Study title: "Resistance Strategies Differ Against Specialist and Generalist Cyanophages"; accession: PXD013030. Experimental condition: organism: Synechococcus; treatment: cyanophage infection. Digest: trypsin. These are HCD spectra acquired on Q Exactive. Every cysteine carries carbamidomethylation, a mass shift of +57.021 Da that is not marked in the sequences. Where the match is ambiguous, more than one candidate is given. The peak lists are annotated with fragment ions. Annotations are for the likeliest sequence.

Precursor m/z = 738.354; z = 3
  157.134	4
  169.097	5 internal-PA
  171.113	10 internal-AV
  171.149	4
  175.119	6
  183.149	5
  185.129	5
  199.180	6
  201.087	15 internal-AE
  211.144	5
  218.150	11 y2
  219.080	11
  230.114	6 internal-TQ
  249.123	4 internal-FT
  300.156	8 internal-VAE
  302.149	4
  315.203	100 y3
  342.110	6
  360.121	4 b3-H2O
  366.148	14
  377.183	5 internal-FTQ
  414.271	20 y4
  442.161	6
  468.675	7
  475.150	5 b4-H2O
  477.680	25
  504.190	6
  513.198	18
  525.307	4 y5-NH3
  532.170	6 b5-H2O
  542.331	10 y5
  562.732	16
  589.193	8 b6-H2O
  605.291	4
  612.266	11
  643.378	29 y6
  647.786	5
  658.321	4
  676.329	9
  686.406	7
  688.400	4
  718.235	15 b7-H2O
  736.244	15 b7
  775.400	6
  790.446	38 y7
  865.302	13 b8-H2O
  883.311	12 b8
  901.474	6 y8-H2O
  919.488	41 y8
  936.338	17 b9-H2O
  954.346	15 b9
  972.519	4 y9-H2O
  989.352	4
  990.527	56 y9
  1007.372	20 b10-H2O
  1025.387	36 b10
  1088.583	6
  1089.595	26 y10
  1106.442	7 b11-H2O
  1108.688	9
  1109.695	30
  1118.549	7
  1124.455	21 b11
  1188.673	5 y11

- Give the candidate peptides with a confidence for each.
  ETM(ox)DGGEFAAVVAEFTQVPAK (secure)

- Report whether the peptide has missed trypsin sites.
  No missed sites.

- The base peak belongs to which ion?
  The identity of the m/z 315.203 peak is y3: the last 3 residues (PAK), charge 1+.

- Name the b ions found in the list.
  b7, b8, b9, b10 and b11.